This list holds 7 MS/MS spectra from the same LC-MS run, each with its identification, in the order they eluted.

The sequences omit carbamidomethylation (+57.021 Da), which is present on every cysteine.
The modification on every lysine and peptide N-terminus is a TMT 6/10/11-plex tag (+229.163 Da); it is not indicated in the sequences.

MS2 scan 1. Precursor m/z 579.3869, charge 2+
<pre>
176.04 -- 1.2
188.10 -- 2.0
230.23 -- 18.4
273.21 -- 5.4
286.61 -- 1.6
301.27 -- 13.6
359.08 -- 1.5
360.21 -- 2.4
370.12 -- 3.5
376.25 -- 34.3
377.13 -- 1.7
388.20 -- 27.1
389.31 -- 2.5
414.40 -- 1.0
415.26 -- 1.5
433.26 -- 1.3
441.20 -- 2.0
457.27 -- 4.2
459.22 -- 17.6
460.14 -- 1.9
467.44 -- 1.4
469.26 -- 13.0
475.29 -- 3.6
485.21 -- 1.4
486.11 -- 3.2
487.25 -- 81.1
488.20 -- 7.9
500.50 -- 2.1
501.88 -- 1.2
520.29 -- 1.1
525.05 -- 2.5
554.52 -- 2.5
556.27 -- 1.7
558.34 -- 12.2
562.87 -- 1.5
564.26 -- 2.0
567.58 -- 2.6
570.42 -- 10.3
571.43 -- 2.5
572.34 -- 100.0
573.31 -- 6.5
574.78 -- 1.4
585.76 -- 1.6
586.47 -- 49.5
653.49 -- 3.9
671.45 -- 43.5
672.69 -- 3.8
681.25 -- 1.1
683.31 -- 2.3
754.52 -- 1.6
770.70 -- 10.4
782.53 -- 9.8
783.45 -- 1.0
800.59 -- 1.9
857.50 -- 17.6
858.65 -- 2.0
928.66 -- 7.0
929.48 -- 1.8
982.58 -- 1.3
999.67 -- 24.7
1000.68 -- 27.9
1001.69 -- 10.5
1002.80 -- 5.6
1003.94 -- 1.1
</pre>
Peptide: ASVVPVK
Assignment confidence: 0.99
Other contenders: -
Molecular formula: C48[13C]8H98N10[15N]2O13; Calculated mass: 1156.7585 Da; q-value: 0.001; Precursor neutral mass: 1156.759 Da
Annotation: 273.21 (a1); 301.27 (b1); 360.21 (a2); 370.12 (b2-H2O); 376.25 (y1); 377.13 (y1 iso1); 388.20 (b2); 389.31 (b2 iso1); 457.27 (y2-H2O); 459.22 (a3); 469.26 (b3-H2O); 475.29 (y2); 487.25 (b3); 488.20 (b3 iso1); 558.34 (a4); 570.42 (precursor-H2O++); 572.34 (y3); 573.31 (y3 iso1); 586.47 (b4); 653.49 (y4-H2O); 671.45 (y4); 683.31 (b5); 770.70 (y5); 782.53 (b6); 783.45 (b6 iso1); 857.50 (y6); 858.65 (y6 iso1)

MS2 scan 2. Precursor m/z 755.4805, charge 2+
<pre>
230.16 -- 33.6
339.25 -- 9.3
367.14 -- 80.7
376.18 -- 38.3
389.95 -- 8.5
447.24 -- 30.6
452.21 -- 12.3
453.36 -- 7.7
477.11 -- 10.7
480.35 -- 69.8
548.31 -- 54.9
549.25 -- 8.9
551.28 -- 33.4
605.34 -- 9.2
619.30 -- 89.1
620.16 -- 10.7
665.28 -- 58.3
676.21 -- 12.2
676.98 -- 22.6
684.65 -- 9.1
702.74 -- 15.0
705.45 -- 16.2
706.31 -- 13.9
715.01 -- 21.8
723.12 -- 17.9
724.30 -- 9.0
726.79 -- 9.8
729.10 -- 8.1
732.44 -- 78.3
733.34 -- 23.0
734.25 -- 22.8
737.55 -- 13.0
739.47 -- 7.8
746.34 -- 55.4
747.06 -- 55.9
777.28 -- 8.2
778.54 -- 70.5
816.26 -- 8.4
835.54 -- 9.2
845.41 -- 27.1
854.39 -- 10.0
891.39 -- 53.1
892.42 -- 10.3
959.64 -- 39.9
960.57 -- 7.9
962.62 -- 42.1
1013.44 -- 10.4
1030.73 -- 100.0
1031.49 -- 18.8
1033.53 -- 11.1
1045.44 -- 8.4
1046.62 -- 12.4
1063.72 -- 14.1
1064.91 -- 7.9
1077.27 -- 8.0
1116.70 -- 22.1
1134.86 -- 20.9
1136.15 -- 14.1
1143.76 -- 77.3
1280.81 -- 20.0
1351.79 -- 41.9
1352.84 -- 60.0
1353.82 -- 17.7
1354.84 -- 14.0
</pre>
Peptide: HIANLLATAK
Assignment confidence: 0.99
Other contenders: -
Molecular formula: C63[13C]8H122N16[15N]2O17; Calculated mass: 1508.9444 Da; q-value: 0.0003; Precursor neutral mass: 1508.946 Da
Annotation: 339.25 (a1); 367.14 (b1); 376.18 (y1); 389.95 (b5++); 447.24 (y2); 452.21 (a2); 480.35 (b2); 548.31 (y3); 549.25 (y3 iso1); 551.28 (b3); 619.30 (y4); 620.16 (y4 iso1); 665.28 (b4); 732.44 (y5); 733.34 (y5 iso1); 746.34 (precursor-H2O++); 778.54 (b5); 845.41 (y6); 891.39 (b6); 892.42 (b6 iso1); 959.64 (y7); 960.57 (y7 iso1); 962.62 (b7); 1030.73 (y8); 1045.44 (b8-H2O); 1046.62 (b8-NH3); 1063.72 (b8); 1064.91 (b8 iso1); 1116.70 (b9-H2O); 1134.86 (b9); 1143.76 (y9)

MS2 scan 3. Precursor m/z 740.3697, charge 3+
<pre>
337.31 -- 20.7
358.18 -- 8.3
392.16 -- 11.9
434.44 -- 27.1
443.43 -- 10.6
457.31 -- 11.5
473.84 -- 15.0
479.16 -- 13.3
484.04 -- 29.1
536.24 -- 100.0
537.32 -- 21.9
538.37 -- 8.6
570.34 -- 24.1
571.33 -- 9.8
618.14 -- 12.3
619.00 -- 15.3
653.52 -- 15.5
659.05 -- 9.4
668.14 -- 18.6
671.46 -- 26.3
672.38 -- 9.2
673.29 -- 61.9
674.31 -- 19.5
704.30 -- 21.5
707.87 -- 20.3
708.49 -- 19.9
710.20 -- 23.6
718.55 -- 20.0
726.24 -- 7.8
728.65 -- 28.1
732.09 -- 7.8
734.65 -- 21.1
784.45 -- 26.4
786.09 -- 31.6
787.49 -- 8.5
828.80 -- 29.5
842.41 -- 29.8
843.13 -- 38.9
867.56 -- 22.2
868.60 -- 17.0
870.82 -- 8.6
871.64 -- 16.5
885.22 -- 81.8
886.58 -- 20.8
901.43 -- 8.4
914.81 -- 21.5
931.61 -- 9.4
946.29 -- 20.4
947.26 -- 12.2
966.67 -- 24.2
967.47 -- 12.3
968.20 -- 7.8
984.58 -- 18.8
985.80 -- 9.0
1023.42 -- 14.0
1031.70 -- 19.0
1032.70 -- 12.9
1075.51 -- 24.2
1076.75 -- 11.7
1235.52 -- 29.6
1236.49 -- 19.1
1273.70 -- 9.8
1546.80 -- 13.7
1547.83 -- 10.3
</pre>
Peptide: QVLTLTVCECLHGSGCR
Assignment confidence: 0.99
Other contenders: -
Molecular formula: C88[13C]4H156N27[15N]O29S3; Calculated mass: 2218.0860 Da; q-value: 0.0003; Precursor neutral mass: 2218.087 Da
Annotation: 337.31 (y6++); 358.18 (b1); 392.16 (y3); 457.31 (b2); 473.84 (y8++); 479.16 (y4); 536.24 (y5); 537.32 (y5 iso1); 570.34 (b3); 571.33 (b3 iso1); 618.14 (y10++); 668.14 (y11++); 671.46 (b4); 672.38 (b4 iso1); 673.29 (y6); 674.31 (y6 iso1); 708.49 (b10-H2O++); 718.55 (y12++); 734.65 (precursor-H2O+++); 784.45 (b5); 786.09 (y7); 842.41 (b12++); 867.56 (b6-H2O); 870.82 (b13++); 885.22 (b6); 914.81 (b14++); 931.61 (y16++); 946.29 (y8); 947.26 (y8 iso1); 966.67 (b7-H2O); 984.58 (b7); 1023.42 (b16++); 1075.51 (y9); 1235.52 (y10); 1236.49 (y10 iso1); 1273.70 (b9); 1546.80 (b11); 1547.83 (b11 iso1)

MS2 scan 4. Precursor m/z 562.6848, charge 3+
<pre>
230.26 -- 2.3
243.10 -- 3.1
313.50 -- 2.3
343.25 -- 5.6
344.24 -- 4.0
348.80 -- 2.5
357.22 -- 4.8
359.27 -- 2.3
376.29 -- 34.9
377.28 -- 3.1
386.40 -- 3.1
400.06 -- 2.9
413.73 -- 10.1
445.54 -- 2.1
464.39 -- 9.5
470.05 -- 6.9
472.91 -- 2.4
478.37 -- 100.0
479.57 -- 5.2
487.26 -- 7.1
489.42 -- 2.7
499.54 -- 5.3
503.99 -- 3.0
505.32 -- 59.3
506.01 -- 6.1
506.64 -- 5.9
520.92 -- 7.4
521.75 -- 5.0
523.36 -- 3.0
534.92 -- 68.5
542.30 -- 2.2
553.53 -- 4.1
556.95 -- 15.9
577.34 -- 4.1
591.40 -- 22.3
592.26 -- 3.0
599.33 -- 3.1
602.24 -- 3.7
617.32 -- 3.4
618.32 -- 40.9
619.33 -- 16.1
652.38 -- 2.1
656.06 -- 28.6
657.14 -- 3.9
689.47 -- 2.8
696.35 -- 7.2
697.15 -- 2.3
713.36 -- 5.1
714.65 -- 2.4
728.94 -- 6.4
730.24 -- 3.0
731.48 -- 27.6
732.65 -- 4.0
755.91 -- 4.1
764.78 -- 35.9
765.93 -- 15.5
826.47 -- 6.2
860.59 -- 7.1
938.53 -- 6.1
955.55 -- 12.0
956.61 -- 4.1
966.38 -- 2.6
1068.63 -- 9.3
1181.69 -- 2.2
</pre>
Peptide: RPMVIEIIEK
Assignment confidence: 0.99
Other contenders: -
Molecular formula: C71[13C]8H138N16[15N]2O19S; Calculated mass: 1685.0315 Da; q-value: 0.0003; Precursor neutral mass: 1685.033 Da
Annotation: 359.27 (y1-NH3); 376.29 (y1); 377.28 (y1 iso1); 386.40 (b1); 413.73 (b5++); 478.37 (b6++); 505.32 (y2); 534.92 (b7++); 556.95 (precursor-H2O+++); 591.40 (b8++); 618.32 (y3); 619.33 (y3 iso1); 656.06 (b9++); 713.36 (b4); 731.48 (y4); 732.65 (y4 iso1); 826.47 (b5); 860.59 (y5); 938.53 (b6-NH3); 955.55 (b6); 1068.63 (b7); 1181.69 (b8)

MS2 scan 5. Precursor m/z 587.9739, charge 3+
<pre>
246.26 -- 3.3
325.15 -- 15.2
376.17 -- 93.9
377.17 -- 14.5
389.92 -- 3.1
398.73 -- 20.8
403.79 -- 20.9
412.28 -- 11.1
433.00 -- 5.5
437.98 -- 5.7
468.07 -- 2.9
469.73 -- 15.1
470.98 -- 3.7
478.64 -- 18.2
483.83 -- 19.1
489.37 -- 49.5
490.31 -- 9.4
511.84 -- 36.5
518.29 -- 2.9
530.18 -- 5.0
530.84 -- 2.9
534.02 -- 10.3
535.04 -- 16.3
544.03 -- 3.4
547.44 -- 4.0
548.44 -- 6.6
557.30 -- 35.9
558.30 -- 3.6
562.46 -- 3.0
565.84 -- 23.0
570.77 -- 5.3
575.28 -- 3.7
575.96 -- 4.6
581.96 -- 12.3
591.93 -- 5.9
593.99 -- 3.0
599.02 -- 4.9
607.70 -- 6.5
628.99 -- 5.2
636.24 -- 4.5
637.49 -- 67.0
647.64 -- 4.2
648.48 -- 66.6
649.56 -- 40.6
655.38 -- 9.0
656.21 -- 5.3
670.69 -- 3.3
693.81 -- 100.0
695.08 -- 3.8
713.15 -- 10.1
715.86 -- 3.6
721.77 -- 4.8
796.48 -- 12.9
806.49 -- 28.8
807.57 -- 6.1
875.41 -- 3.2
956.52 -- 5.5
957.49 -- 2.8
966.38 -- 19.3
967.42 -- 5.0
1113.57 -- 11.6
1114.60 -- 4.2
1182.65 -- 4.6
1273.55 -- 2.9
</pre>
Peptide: DNAYLCFCLK
Assignment confidence: 0.99
Other contenders: -
Molecular formula: C73[13C]8H126N16[15N]2O21S2; Calculated mass: 1760.8995 Da; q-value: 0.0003; Precursor neutral mass: 1760.900 Da
Annotation: 325.15 (y3++); 376.17 (y1); 377.17 (y1 iso1); 398.73 (y4++); 403.79 (b5++); 478.64 (y5++); 483.83 (b6++); 489.37 (y2); 490.31 (y2 iso1); 530.18 (b3); 548.44 (b7-H2O++); 557.30 (b7++); 581.96 (precursor-H2O+++); 637.49 (b8++); 693.81 (b9++); 796.48 (y4); 806.49 (b5); 807.57 (b5 iso1); 956.52 (y5); 957.49 (y5 iso1); 966.38 (b6); 967.42 (b6 iso1); 1113.57 (b7); 1114.60 (b7 iso1); 1273.55 (b8)

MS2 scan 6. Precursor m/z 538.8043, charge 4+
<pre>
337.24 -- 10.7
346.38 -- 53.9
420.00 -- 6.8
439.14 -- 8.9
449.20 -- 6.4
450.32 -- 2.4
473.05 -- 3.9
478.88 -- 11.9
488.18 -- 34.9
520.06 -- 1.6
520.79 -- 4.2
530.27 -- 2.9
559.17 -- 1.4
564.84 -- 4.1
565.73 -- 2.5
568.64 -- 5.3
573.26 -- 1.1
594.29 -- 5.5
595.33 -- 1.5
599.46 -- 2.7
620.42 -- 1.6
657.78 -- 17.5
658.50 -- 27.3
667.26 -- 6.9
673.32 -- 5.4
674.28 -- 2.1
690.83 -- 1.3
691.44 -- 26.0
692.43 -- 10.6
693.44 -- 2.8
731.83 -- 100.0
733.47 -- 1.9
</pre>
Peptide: KLDLEAWFPGSGAFR
Assignment confidence: 0.90
Other contenders: -
Molecular formula: C96[13C]8H156N22[15N]2O25; Calculated mass: 2151.1883 Da; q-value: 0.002; Precursor neutral mass: 2151.188 Da
Annotation: 337.24 (y7-H2O++); 346.38 (y7++); 420.00 (y8++); 594.29 (y6); 595.33 (y6 iso1); 657.78 (b7++); 691.44 (y7); 692.43 (y7 iso1); 731.83 (b8++)

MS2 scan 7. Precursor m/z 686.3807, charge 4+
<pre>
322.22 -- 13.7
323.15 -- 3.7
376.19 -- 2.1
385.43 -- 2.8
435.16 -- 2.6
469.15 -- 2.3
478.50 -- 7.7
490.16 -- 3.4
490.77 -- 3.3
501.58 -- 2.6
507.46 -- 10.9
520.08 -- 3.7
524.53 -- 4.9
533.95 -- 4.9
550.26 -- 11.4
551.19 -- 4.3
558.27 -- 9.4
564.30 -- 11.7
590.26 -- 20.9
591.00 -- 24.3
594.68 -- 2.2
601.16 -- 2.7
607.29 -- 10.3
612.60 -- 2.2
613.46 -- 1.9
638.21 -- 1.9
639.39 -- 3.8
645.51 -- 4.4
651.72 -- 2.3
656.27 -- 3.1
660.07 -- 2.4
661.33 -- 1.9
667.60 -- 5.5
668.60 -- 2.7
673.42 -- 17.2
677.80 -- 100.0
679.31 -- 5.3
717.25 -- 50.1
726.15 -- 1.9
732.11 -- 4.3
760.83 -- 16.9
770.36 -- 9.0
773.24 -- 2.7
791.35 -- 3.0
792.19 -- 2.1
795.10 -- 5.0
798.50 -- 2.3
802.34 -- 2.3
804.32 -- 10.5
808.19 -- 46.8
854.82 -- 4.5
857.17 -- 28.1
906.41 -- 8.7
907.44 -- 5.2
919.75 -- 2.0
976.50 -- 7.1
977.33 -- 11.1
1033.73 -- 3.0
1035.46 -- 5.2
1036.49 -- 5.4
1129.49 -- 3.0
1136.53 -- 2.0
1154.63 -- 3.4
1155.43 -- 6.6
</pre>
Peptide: AAQLRPISLPGVSSTEDLQDLFR
Assignment confidence: 0.99
Other contenders: -
Molecular formula: C118[13C]4H201N32[15N]O38; Calculated mass: 2741.4915 Da; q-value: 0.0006; Precursor neutral mass: 2741.494 Da
Annotation: 322.22 (y2); 435.16 (y3); 550.26 (y4); 551.19 (y4 iso1); 590.26 (b9++); 667.60 (b11++); 717.25 (b12++); 760.83 (b13++); 804.32 (b14++); 906.41 (y7); 907.44 (y7 iso1); 976.50 (b17++); 1035.46 (y8); 1136.53 (y9); 1154.63 (b20++)

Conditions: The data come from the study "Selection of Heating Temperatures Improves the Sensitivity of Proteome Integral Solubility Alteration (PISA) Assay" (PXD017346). Sampled organism(s): Homo sapiens. The sample: material: cell line lysate. enzyme=trypsin. The instrument was Orbitrap Fusion, and the fragmentation method was CID. Fragment tolerance: 0.5 m/z.